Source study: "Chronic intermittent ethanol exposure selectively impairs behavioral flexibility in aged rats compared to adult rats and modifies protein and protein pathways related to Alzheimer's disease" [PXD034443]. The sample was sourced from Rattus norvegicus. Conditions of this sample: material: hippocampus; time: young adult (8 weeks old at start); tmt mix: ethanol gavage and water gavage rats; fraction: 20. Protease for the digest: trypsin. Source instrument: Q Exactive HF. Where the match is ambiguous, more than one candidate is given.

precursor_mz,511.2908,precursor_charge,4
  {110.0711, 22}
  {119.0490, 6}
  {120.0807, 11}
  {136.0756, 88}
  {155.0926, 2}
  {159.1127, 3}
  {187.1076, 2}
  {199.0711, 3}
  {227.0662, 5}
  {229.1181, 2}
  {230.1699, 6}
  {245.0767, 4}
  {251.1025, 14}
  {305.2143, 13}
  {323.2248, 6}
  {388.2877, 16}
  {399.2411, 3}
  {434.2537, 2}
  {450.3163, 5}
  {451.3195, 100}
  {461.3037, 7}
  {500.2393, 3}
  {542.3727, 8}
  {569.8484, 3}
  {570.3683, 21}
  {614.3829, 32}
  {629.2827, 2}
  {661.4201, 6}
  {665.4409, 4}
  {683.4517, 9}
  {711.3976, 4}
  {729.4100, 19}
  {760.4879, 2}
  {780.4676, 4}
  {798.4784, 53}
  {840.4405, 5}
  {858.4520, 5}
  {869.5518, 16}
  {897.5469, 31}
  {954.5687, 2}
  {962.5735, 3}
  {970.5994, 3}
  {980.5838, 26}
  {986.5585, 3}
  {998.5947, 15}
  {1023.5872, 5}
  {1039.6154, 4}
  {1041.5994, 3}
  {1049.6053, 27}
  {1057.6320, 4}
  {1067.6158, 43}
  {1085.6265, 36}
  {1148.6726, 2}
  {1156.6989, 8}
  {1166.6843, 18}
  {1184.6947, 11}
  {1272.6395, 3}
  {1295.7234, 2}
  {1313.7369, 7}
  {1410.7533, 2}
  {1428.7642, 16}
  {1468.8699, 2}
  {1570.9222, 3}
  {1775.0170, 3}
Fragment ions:
451.3195,y1 +K(tmtpro)
614.3829,y2 +Y
729.4100,y3 +D
858.4520,y4 +E
570.3683,b2 +HK(tmtpro)
683.4517,b3 +L
798.4784,b4 +D
897.5469,b5 +V
998.5947,b6 +T
1085.6265,b7 +S
1184.6947,b8 +V
1313.7369,b9 +E
1428.7642,b10 +D
711.3976,y3-H2O
840.4405,y4-H2O
665.4409,b3-H2O
780.4676,b4-H2O
980.5838,b6-H2O
1067.6158,b7-H2O
1166.6843,b8-H2O
1295.7234,b9-H2O
1410.7533,b10-H2O
542.3727,a2
869.5518,a5
970.5994,a6
1057.6320,a7
1156.6989,a8
159.1127,internal SV-CO
187.1076,internal SV
227.0662,internal ED-H2O
229.1181,internal LD
245.0767,internal ED
661.4201,internal K(tmtpro)LD
760.4879,internal K(tmtpro)LDV
110.0711,immonium H
136.0756,immonium Y
305.2143,intact tag
Candidate: HK(tmtpro)LDVTSVEDYK(tmtpro) (99%)
Modifications: a TMTpro tag on K2 and a TMTpro tag on K12
Error: -0.0 ppm
Share of listed intensity explained: 81%
Cleavages seen: 10 of 11
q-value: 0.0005
Species: Rattus norvegicus
Observed mass: 2041.134 Da
Residues whose order the peaks leave open: H1-K2